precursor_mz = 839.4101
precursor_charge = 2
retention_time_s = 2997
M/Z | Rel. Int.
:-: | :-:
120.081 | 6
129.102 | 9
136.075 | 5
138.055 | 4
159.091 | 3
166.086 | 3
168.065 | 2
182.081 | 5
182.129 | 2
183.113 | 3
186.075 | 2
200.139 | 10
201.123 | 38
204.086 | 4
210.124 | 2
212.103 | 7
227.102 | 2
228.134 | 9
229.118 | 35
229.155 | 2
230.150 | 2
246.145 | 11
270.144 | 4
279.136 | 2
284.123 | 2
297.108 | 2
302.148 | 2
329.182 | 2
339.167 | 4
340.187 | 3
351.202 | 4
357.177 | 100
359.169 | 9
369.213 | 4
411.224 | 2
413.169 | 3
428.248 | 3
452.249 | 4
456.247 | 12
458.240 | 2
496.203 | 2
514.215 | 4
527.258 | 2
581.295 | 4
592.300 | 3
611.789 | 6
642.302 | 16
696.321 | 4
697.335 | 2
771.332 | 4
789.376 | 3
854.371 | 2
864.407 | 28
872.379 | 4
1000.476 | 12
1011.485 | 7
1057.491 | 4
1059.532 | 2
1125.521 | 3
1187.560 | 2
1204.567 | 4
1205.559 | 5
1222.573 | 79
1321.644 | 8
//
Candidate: DIQVPNFPADETKGF 99%
Calculated monoisotopic mass: 1676.8046 Da; Mass error: +0.6 ppm; Share of listed intensity explained: 76%; Bond coverage: 11 of 14; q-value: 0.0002; From protein: Glutamine--tRNA ligase (QARS1, P47897); Organism: Homo sapiens; Residues the ladder does not order: D1-I2, P8-A9, K13-G14
Assigned peaks:
* 357.177 = b3
* 1222.573 = y11
* 201.123 = a2
* 229.118 = b2
* 864.407 = y8
* 456.247 = b4
* 200.139 = int QV-CO
* 359.169 = int PNF
* 228.134 = int QV
* 1321.644 = y12
* 1011.485 = y9
* 212.103 = int PN
* 120.081 = imm. F
* 611.789 = y11++
* 1205.559 = y11-NH3
* 581.295 = y5
* 696.321 = y6
* 514.215 = int PADET
* 339.167 = b3-H2O
* 351.202 = y3
* 452.249 = y4
* 1204.567 = y11-H2O
* 428.248 = a4
* 166.086 = y1
* 413.169 = int PADE
* 1125.521 = y10
* 329.182 = a3
* 230.150 = int TK
* 458.240 = int VPNF
* 284.123 = int PAD
* 527.258 = int PNFPA

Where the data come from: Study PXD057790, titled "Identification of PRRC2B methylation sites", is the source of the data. The sample under study is from Homo sapiens. Anti-HA immunoprecipitation from HEK 293T cells; S-trap digestion with chymotrypsin, reduction and alkylation, Oasis HLB cleanup; nanoAcquity nanoLC on Q Exactive Plus, DDA Top10; Proteome Discoverer search for arginine methylation. Experimental condition: strain: HEK 293T; extract: chymotrypsin digest. Digestion enzyme: chymotrypsin. The technique used to fragment the peptides was HCD.